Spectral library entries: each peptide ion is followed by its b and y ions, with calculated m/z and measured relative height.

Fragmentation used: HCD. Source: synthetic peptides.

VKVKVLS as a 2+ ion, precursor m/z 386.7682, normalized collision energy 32
106.050|30.0% y1
219.134|19.0% y2
228.171|100.0% b2
327.239|65.0% b3
334.247|11.0% b6(2+)
337.234|34.0% y6(2+)
446.297|32.0% y4
455.334|33.0% b4
545.366|56.0% y5
554.402|11.0% b5
667.487|8.0% b6
673.461|42.0% y6

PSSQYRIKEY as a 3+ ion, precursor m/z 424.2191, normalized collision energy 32
182.081|100.0% y1
185.092|23.0% b2
272.124|3.0% b3
311.124|3.0% y2
360.177|12.0% b6(2+)
400.183|6.0% b4
416.719|7.0% b7(2+)
436.237|8.0% y6(2+)
439.219|17.0% y3
480.767|13.0% b8(2+)
500.267|10.0% y7(2+)
543.783|30.0% y8(2+)
545.288|11.0% b9(2+)
552.303|7.0% y4
587.299|64.0% y9(2+)
708.404|34.0% y5
719.347|8.0% b6
832.431|4.0% b7
871.467|58.0% y6
960.526|4.0% b8
999.526|29.0% y7

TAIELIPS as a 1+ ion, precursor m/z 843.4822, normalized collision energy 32
173.092|10.0% b2
203.103|16.0% y2
286.176|24.0% b3
316.187|4.0% y3
415.219|100.0% b4
528.303|74.0% b5
641.387|8.0% b6

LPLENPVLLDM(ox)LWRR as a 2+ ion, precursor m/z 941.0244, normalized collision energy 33
175.119|100.0% y1
211.144|71.4% b2
324.228|14.3% b3
453.271|42.8% b4
567.314|57.1% b5
657.871|28.6% y10(2+)
714.893|42.8% y11(2+)
763.435|28.6% b7
777.419|71.4% y5
876.519|28.6% b8
884.482|28.6% y14(2+)
1104.630|71.4% b10

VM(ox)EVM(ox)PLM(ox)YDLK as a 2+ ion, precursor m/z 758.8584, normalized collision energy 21
147.113|4.0% y1
247.111|51.0% b2
260.197|12.0% y2
375.224|6.0% y3
376.154|44.0% b3
475.222|55.0% b4
538.287|15.0% y4
622.258|54.0% b5
635.807|3.0% y10(2+)
685.323|17.0% y5
709.324|16.0% y11(2+)
895.459|100.0% y7
979.430|13.0% b8
1042.495|71.0% y8
1141.563|18.0% y9
1257.520|4.0% b10
1270.606|38.0% y10
1370.604|4.0% b11

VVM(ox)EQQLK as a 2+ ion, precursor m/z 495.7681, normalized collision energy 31
147.113|13.0% y1
199.144|32.0% b2
260.197|7.0% y2
346.180|7.0% b3
388.255|8.0% y3
396.700|11.0% y6(2+)
446.234|21.0% y7(2+)
475.222|1.0% b4
516.314|12.0% y4
603.281|2.0% b5
645.357|39.0% y5
731.339|1.0% b6
792.392|100.0% y6
891.460|18.0% y7

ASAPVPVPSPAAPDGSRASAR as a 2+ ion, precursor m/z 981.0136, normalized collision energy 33
175.119|22.2% y1
327.166|22.2% b4
426.235|11.1% b5
670.339|55.6% y14(2+)
704.380|100.0% y7
768.400|88.9% y16(2+)
866.460|44.4% y18(2+)
901.979|11.1% y19(2+)
1339.671|22.2% y14
1535.792|11.1% y16

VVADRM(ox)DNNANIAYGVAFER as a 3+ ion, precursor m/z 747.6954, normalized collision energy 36
175.119|33.0% y1
199.144|29.0% b2
226.119|2.0% y3(2+)
270.181|4.0% b3
304.162|3.0% y2
311.171|2.0% y5(2+)
451.230|10.0% y3
459.211|2.0% b8(2+)
516.232|13.0% b9(2+)
522.267|24.0% y4
541.309|3.0% b5
551.751|17.0% b10(2+)
608.772|5.0% b11(2+)
621.336|13.0% y5
665.314|7.0% b12(2+)
678.357|68.0% y6
700.833|1.0% b13(2+)
782.365|6.0% b14(2+)
803.372|5.0% b7
841.420|86.0% y7
912.457|100.0% y8
917.415|7.0% b8
986.453|2.0% y17(2+)
1025.542|17.0% y9
1031.458|7.0% b9
1102.495|8.0% b10
1139.584|20.0% y10
1210.621|4.0% y11
1216.537|16.0% b11
1400.659|2.0% b13

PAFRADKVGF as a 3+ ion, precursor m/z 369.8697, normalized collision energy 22
166.086|5.0% y1
169.097|3.0% b2
223.108|5.0% y2
329.669|1.0% b6(2+)
393.716|3.0% b7(2+)
396.722|1.0% y7(2+)
443.251|6.0% b8(2+)
470.256|33.0% y8(2+)
471.761|5.0% b9(2+)
472.267|3.0% b4
505.775|100.0% y9(2+)
786.426|2.0% b7

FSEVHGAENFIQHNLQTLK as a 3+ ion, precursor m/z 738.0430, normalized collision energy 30
147.113|32.3% y1
235.108|14.7% b2
260.197|11.8% y2
361.245|17.7% y3
364.150|35.3% b3
427.248|23.5% y7(2+)
463.219|8.8% b4
486.215|11.8% b9(2+)
489.303|5.9% y4
547.819|2.9% y9(2+)
559.749|8.8% b10(2+)
600.278|32.3% b5
602.387|8.8% y5
657.299|5.9% b6
678.375|2.9% y11(2+)
716.430|29.4% y6
728.336|11.8% b7
742.896|2.9% y12(2+)
748.849|8.8% b13(2+)
778.415|8.8% y13(2+)
805.871|14.7% b14(2+)
806.926|73.5% y14(2+)
853.489|50.0% y7
857.379|8.8% b8
862.413|17.7% b15(2+)
875.455|100.0% y15(2+)
924.989|14.7% y16(2+)
926.442|17.7% b16(2+)
971.422|29.4% b9
976.966|8.8% b17(2+)
981.548|41.2% y8
989.511|11.8% y17(2+)
1033.027|2.9% y18(2+)
1033.508|11.8% b18(2+)
1094.632|11.8% y9
1118.490|47.1% b10
1231.574|11.8% b11
1359.633|11.8% b12

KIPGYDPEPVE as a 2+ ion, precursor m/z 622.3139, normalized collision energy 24
148.060|36.0% y1
242.186|53.0% b2
247.129|4.0% y2
339.239|2.0% b3
344.182|100.0% y3
386.205|1.0% b7(2+)
450.727|5.0% b8(2+)
473.224|2.0% y4
499.253|47.0% b9(2+)
548.787|27.0% b10(2+)
559.324|24.0% b5
570.277|14.0% y5
674.351|15.0% b6
685.304|21.0% y6
771.404|1.0% b7
900.446|93.0% b8
905.389|1.0% y8
997.499|2.0% b9
1002.441|84.0% y9
1096.567|27.0% b10

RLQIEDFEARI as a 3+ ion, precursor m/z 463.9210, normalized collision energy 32
132.102|9.0% y1
199.629|5.0% b3(2+)
270.192|18.0% b2
288.203|7.0% y2
318.179|4.0% y5(2+)
359.240|56.0% y3
398.251|100.0% b3
488.283|59.0% y4
511.335|56.0% b4
635.351|35.0% y5
640.378|16.0% b5
750.378|50.0% y6
755.405|54.0% b6
879.421|12.0% y7
902.473|4.0% b7